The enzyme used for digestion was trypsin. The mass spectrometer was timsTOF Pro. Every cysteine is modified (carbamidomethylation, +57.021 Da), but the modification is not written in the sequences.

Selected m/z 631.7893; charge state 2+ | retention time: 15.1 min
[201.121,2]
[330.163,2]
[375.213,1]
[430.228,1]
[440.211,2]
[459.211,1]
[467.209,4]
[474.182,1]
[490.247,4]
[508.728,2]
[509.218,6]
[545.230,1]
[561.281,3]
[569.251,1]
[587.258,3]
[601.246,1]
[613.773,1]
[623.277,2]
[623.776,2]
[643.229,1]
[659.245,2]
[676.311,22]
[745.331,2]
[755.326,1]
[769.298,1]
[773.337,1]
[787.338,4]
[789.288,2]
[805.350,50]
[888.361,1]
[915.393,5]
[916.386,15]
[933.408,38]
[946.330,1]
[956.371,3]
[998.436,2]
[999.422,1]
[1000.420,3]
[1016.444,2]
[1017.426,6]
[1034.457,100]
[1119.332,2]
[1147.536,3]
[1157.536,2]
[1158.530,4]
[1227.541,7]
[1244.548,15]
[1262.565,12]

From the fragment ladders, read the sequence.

A neutral mass of 1261.564 Da follows from the precursor at m/z 631.7893 with charge 2+.

y series, reading in from the C-terminus, initial value water plus a proton (19.018):
y ion 490.247: +471.229 = an unassigned stretch
y ion 561.281: +71.034 = A
y ion 676.311: +115.030 = D
y ion 805.350: +129.039 = E
y ion 933.408: +128.058 = Q
y ion 1034.457: +101.049 = T
y ion 1147.536: +113.079 = L/I
Between the last y ion and the whole peptide (MH+): 115.04 = D

b ions, from the N-terminus, starting at a proton (1.007):
b ion 330.163: +329.156 = an unassigned stretch
b ion 587.258: +257.095 = a gap (could be C(+57.02) + P, or E + Q, in either order)
b ion 888.361: +301.103 = a gap (could be D + W, in either order)
MH+ - H2O - last b ion: 356.20 = an unassigned stretch

Across the two ladders, b 888.361 to the complement of y 490.247: 115.03 = D

So far the sequence reads DLTQEDAD<gap 356.20>, with masses in place of the unread parts. L = Leu or Ile.

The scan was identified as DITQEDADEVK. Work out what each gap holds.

356.20: EVK, 356.206 by calculation
Total: 1261.567 Da calculated, 1261.564 Da from the precursor.

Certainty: 0.99
Peak identities: 1034.457 (y9), 805.350 (y7), 933.408 (y8), 676.311 (y6), 916.386 (y8-17), 1262.565 (prec), 509.218 (y9-17(2+)), 1017.426 (y9-17), 915.393 (y8-18), 787.338 (y7-18), 467.209 (y8(2+)), 490.247 (y4), 561.281 (y5), 587.258 (b5), 1147.536 (y10), 623.776 (prec-17(2+) 13C), 330.163 (b3), 201.121 (a2), 508.728 (y9-18(2+)), 1016.444 (y9-18), 440.211 (b4-18), 623.277 (prec-17(2+)), 569.251 (b5-18), 474.182 (TQED internal), 755.326 (b7-18), 888.361 (b8)